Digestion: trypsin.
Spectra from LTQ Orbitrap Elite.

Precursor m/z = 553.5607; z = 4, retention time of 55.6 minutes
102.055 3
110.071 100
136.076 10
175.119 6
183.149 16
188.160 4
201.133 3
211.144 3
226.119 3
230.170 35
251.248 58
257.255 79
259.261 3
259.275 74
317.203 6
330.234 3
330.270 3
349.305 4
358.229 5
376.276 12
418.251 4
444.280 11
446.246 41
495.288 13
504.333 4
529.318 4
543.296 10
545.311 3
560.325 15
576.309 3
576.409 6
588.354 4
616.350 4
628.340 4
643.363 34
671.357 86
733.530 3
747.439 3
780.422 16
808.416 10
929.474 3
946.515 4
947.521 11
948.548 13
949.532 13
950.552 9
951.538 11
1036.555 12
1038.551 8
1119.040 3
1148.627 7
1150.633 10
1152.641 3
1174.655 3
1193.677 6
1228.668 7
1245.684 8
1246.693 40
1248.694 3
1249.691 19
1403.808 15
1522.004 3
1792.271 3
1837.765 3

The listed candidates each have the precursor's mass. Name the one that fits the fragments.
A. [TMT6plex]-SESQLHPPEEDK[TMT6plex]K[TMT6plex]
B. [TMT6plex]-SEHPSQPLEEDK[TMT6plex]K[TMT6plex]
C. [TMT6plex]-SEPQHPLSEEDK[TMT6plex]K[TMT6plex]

Answer: C ([TMT6plex]-SEPQHPLSEEDK[TMT6plex]K[TMT6plex]).

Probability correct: 99%
What each peak is: immonium H (110.071); b(4) (671.357); b(2) (446.246); cleaved tag (230.170); a(4) (643.363); a(5) (780.422); y(8) (1403.808); y(1) (376.276); b(5) (808.416); b(3) (543.296); y(6) (1193.677); b(1) (317.203); a(2) (418.251); y(2) (733.530); y(5)-NH3++ (545.311); immonium E (102.055)